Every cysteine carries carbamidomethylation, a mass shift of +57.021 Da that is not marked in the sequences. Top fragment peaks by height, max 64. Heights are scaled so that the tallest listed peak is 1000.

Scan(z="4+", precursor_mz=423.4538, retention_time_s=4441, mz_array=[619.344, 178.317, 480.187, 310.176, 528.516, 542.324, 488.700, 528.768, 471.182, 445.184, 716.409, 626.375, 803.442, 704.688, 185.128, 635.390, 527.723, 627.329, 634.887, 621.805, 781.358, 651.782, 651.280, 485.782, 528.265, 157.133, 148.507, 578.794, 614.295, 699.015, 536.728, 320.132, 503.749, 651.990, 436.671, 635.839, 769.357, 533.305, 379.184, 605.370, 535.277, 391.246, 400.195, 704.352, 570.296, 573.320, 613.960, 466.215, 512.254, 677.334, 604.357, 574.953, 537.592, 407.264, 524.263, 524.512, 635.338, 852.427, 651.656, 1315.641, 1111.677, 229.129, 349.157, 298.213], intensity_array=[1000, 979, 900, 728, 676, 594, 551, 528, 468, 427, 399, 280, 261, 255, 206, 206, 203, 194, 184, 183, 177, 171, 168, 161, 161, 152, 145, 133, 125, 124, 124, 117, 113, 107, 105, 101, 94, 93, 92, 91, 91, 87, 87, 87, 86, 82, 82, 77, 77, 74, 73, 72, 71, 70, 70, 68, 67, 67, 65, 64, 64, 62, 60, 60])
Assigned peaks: 407.264 y3 +FIK, 619.344 y5 +PD, 310.176 y5(2+), 621.805 y10(2+), 391.246 z3 +FIK, 716.409 z6 +LPD, 803.442 z7 +S, 769.357 z13(2+), 436.671 b7(2+), 480.187 b8(2+) +S, 536.728 b9(2+) +L, 379.184 c3 +HSH, 466.215 c4 +S, 445.184 c7(2+) +YME, 488.700 c8(2+) +S, 651.280 c11(2+) +LPD, 781.358 c13(2+) +FI, 471.182 b8-H2O(2+), 527.723 b9-H2O(2+), 651.782 c11(2+)+i
Peptide matches:
  HSHSYMESLPDFIK	50%
  HSHSYMESLPDFLK	50%
Neutral mass: 1689.786 Da

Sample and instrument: Sample details: organism: Homo sapiens; method: Orbitrap Fusion Lumos, trypsin digest, EThcD. Proteolysis was carried out with trypsin. Precursor fragmentation: EThcD.